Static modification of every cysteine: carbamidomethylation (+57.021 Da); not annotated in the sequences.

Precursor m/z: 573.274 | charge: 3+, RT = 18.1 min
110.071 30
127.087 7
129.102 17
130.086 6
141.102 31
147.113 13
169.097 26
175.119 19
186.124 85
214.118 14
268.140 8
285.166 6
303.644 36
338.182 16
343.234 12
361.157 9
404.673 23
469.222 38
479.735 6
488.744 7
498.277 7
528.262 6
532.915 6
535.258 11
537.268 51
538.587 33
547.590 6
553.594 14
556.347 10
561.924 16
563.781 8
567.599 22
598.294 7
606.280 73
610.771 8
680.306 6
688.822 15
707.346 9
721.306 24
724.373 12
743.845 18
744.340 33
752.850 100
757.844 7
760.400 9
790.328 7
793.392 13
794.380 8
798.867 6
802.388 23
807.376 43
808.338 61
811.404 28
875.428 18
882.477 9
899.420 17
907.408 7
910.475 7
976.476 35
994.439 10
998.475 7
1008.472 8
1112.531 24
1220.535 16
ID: NVQRPESVSDHMYR
Estimated confidence: 0.99
Mods: none
Explained intensity: 65%
Backbone bonds with an ion: 12 of 13
From protein: 5'-deoxynucleotidase HDDC2 (HDDC2, Q7Z4H3)
Organism: Homo sapiens
Observed mass: 1716.800 Da
Order taken from the database: P5-E6
Peaks accounted for:
ion	m/z
imm. H	110.071
y1	175.119
a2	186.124
b2	214.118
int. QR	285.166
y4++	303.644
y2	338.182
y5++	361.157
y6++	404.673
y3	469.222
b4	498.277
y13+++	535.258
precursor-NH3+++	567.599
y4	606.280
y10++	610.771
y11-NH3++	680.306
y11++	688.822
b6-NH3	707.346
y5	721.306
b6	724.373
y12-H2O++	743.845
y12-NH3++	744.340
y12++	752.850
y6-H2O	790.328
b7-H2O	793.392
b7-NH3	794.380
y13++	802.388
y6	808.338
b7	811.404
a8	882.477
y7	907.408
b8	910.475
y8	994.439
b10	1112.531
y10	1220.535

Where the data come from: Sample from Homo sapiens. Sample details: material: right atrium biopsy; clinical group: mitral valve regurgitation; fraction: 1. The sample was digested using trypsin. Acquired on Q Exactive with HCD.